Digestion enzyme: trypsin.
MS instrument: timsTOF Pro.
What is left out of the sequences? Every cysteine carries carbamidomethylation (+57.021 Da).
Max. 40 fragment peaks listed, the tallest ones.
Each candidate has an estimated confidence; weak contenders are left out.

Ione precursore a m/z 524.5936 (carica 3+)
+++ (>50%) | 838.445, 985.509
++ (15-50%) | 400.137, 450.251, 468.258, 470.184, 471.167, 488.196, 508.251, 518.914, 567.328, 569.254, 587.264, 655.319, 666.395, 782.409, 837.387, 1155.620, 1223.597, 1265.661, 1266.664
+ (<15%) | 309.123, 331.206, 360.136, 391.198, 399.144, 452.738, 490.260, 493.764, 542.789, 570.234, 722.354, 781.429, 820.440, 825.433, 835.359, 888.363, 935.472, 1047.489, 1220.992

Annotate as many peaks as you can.
- 468.258: y4
- 567.328: y5
- 666.395: y6
- 781.429: y7
- 838.445: y8
- 985.509: y9
- 542.789: y10(2+)
- 1155.620: y11
- 722.354: y13(2+)
- 488.196: b4
- 587.264: b5
- 450.251: y4-H2O
- 820.440: y8-H2O
- 1265.661: y12-H2O
- 1266.664: y12-NH3
- 399.144: b3-H2O
- 470.184: b4-H2O
- 471.167: b4-NH3
- 569.254: b5-H2O
- 570.234: b5-NH3
- 888.363: b8-H2O
- 518.914: precursor-NH3(3+)
- 360.136: CQA internal

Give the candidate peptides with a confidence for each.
{"QCQAVFGDVVHPSK": "99%"}

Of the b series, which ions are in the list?
b4 and b5.

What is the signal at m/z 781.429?
m/z 781.429 is y7: the last 7 residues (DVVHPSK), charge 1+.

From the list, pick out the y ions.
y4, y5, y6, y7, y8, y9, y10, y11 and y13.

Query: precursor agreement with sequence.
From the calculated m/z, 524.5927, an error of +1.8 ppm follows.